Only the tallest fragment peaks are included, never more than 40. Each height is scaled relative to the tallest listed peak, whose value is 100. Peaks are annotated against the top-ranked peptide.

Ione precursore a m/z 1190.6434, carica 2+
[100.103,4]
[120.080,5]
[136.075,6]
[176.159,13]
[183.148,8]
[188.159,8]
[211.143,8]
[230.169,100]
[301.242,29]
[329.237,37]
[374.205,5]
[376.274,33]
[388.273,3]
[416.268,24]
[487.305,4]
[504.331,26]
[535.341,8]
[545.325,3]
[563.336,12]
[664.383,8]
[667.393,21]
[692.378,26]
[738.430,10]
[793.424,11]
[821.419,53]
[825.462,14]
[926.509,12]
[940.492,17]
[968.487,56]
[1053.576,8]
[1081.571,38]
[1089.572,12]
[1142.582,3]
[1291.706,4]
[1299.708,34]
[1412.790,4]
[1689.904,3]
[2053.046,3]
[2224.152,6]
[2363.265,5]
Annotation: {"imm(F)": 120.08, "imm(Y)": 136.08, "internal LP-CO": 183.15, "internal LP": 211.14, "intact tag": 230.17, "a1": 301.24, "b1": 329.24, "internal PIY": 374.21, "y1": 376.27, "a2": 388.27, "b2": 416.27, "y2-NH3": 487.31, "y2": 504.33, "a3": 535.34, "b3-H2O": 545.33, "b3": 563.34, "a4": 664.38, "y3": 667.39, "b4": 692.38, "y4": 738.43, "a5": 793.42, "b5": 821.42, "y5": 825.46, "y6": 926.51, "a6": 940.49, "b6": 968.49, "a7": 1053.58, "b7": 1081.57, "y7": 1089.57, "b9": 1291.71, "y9": 1299.71, "y10": 1412.79}
Rank 1: [TMT6plex]-VSFEEFLPIYTSAYQK[TMT6plex]
Certainty: 0.99
Also possible: none
PTMs: a TMT 6/10/11-plex tag on the N-terminus and a TMT 6/10/11-plex tag on K16
Chemical formula: C108[13C]8H172N20[15N]2O31
Calculated mass: 2379.2768 Da
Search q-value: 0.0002
From protein: EF-hand domain-containing protein (NEMVEDRAFT_v1g177611, A7RGK2)
Protein positions: 63-78
Species: Nematostella vectensis
Observed mass: 2379.272 Da
Residues whose order the peaks leave open: P8-I9

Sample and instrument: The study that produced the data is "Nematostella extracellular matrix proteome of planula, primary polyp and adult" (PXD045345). The sample analysed here came from Nematostella vectensis. Conditions of this sample: material: decellularized mesoglea (extracellular matrix). Protein cleavage by trypsin. Instrument of acquisition: Q Exactive.